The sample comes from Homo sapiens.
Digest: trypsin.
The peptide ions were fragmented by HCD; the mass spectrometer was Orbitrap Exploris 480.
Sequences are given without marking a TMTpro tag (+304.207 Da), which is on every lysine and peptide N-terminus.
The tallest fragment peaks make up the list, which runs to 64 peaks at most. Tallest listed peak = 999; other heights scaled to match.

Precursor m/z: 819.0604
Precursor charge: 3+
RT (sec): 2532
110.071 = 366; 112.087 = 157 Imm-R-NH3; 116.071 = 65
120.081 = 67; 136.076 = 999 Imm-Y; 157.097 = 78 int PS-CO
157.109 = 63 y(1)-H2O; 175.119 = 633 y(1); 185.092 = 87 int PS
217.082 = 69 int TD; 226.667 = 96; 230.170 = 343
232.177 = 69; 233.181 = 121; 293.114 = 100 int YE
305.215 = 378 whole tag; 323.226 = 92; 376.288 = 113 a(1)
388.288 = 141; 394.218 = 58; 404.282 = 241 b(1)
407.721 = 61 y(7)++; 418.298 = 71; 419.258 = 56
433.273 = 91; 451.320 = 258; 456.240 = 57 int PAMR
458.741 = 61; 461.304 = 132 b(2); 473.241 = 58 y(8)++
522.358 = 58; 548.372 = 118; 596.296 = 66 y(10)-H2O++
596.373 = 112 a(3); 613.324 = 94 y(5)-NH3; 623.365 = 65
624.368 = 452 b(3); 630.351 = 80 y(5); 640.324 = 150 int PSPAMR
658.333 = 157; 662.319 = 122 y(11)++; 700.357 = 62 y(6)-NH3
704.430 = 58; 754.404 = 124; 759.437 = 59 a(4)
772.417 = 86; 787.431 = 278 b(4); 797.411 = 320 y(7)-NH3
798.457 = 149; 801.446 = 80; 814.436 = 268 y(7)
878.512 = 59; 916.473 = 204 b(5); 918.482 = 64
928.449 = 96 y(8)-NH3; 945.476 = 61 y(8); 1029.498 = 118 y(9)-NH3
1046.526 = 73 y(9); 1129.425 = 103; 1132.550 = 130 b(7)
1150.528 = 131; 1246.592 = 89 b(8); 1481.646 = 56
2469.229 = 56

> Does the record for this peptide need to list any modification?
No, there is none to report.

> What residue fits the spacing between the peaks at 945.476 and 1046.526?
Difference 101.050, in line with threonine (T) (residue mass 101.048).

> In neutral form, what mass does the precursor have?
Multiplying (m/z − 1.00728) by 3 gives a neutral mass of 2454.159 Da.

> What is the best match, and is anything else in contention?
{"VGYYETDNYTMPSPAMRR": 0.99}

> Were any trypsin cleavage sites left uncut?
1 skipped, after R17.

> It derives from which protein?
Fatty-acid amide hydrolase 1 (FAAH, O00519), residues 327 to 344.